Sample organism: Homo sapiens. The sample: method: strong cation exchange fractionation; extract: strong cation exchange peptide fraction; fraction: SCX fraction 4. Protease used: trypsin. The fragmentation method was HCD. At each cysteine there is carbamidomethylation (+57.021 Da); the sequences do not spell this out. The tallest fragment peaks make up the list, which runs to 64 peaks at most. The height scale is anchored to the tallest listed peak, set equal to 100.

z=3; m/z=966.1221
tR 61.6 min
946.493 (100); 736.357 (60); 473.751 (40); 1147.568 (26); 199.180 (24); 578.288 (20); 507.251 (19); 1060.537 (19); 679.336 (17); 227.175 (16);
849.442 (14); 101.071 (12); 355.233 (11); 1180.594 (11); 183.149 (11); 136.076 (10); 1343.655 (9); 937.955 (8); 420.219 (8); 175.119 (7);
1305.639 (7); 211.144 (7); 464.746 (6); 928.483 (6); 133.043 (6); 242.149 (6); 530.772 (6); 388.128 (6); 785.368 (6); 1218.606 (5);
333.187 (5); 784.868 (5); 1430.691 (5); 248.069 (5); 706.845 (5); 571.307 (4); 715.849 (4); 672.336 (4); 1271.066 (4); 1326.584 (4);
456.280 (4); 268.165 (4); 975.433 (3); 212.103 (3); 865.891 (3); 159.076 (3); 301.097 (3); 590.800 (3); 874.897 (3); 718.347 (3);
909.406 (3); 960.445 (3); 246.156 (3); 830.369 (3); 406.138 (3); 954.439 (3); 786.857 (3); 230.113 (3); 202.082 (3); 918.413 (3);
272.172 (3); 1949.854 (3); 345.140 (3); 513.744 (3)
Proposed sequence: ILQTDLSHSGQYSCSASNPLGTASSSAR at M+1 0.90
Chemical formula: C118H191N37O46S | Calculated monoisotopic mass: 2894.3465 Da | Explained intensity: 94% | Cleavages seen: 21 of 27
Fragment assignments:
175.119 → y1 +R
246.156 → y2 +A
333.187 → y3 +S
420.219 → y4 +S
507.251 → y5 +S
578.288 → y6 +A
679.336 → y7 +T
736.357 → y8 +G
849.442 → y9 +L
946.493 → y10 +P
473.751 → y10 2+
1060.537 → y11 +N
530.772 → y11 2+
1147.568 → y12 +S
1218.606 → y13 +A
1305.639 → y14 +S
1271.066 → y25 2+
227.175 → b2 +IL
355.233 → b3 +Q
456.280 → b4 +T
571.307 → b5 +D
1180.594 → b11
590.800 → b11 2+
1343.655 → b12 +Y
672.336 → b12 2+
1430.691 → b13 +S
715.849 → b13 2+
874.897 → b16 2+ +CSA
918.413 → b17 2+ +S
1949.854 → b18 +N
975.433 → b18 2+
718.347 → y8-H2O
928.483 → y10-H2O
464.746 → y10-H2O 2+
1326.584 → y26-NH3 2+
706.845 → b13-H2O 2+
786.857 → b14-H2O 2+
830.369 → b15-H2O 2+
865.891 → b16-H2O 2+
909.406 → b17-H2O 2+
199.180 → a2
159.076 → internal-SA
183.149 → internal-PL-CO
202.082 → internal-SN
211.144 → internal-PL
212.103 → internal-NP
230.113 → internal-QT
242.149 → internal-LQ
248.069 → internal-SC
268.165 → internal-PLG
345.140 → internal-QTD
406.138 → internal-SCSA
101.071 → imm(Q)
133.043 → imm(C(cam))
136.076 → imm(Y)